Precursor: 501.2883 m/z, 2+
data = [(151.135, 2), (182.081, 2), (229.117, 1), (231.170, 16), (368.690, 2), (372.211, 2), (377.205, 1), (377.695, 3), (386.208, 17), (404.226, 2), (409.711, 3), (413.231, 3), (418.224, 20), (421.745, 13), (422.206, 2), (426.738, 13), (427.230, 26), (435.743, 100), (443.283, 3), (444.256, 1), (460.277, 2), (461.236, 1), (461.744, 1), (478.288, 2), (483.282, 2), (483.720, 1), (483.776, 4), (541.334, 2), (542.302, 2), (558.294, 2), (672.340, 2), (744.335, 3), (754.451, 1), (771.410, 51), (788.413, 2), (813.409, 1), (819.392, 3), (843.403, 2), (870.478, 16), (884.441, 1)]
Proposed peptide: SRVTNNVVL
Est. probability: 99%
Mods: none; Theoretical neutral mass: 1000.5665 Da; Share of listed intensity explained: 75%; Bond coverage: 5 of 8; From protein: Protein Mis18-beta (OIP5, O43482); Residues: 107-115; Neutral mass: 1000.562 Da
Ions assigned: [(231.170, "y2"), (377.205, "b7-H2O^2+"), (377.695, "b7-NH3^2+"), (386.208, "b7^2+"), (426.738, "b8-H2O^2+"), (427.230, "b4-NH3"), (435.743, "b8^2+"), (444.256, "b4"), (558.294, "b5"), (672.340, "b6"), (771.410, "b7"), (870.478, "b8")]

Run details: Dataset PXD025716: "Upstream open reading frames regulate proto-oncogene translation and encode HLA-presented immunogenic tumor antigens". Species of origin: Homo sapiens. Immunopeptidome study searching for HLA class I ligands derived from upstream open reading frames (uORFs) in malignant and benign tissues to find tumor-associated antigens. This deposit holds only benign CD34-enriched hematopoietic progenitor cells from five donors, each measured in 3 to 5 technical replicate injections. Undigested sample; no protease applied. These are CID spectra.